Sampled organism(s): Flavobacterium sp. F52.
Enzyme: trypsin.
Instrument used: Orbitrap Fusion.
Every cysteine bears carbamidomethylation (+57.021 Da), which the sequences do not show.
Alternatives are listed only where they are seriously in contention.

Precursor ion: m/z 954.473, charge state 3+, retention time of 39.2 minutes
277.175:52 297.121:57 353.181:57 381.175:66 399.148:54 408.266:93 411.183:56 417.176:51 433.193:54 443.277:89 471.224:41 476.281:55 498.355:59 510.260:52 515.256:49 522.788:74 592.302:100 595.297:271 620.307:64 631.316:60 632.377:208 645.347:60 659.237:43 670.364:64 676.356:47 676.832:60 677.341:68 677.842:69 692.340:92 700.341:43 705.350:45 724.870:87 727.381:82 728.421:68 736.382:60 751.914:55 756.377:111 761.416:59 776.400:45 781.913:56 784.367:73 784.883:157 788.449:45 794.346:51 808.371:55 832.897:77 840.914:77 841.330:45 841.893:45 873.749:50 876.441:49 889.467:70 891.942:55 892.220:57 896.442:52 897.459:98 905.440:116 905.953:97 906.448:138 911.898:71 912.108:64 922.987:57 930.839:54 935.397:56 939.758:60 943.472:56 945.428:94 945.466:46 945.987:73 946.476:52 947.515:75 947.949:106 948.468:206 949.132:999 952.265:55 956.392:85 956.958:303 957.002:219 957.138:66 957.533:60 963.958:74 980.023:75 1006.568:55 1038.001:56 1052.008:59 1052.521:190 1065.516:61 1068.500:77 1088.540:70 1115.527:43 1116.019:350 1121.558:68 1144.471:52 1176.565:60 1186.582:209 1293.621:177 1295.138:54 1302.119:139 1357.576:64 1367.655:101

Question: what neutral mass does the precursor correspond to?
It is 2860.397 Da, since (m/z − 1.00728) × 3 gives that value.

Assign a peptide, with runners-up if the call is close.
- KFTDQADYVILGTGYHYQEPQFLK: 0.99

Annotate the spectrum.
y5 (632.38); y6 +E (761.42); y7 +Q (889.47); y8 +Y (1052.52); y9²⁺ +H (595.30); y10²⁺ +Y (676.83); y11²⁺ +G (705.35); y13²⁺ +GT (784.37); y14²⁺ +L (840.91); y15²⁺ +I (897.46); y19²⁺ (1121.56); y22²⁺ +TDQ (1293.62); b5 (620.31); b9 (1068.50); b12²⁺ +ILG (676.36); b16²⁺ (905.44); b19²⁺ +YQE (1115.53); y20-H2O²⁺ (1176.57); b16-H2O²⁺ (896.44); a5 (592.30); precursor-H2O³⁺ (948.47)

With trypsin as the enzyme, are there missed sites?
n = 1; after K1.

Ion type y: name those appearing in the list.
y5, y6, y7, y8, y9, y10, y11, y13, y14, y15, y19 and y22.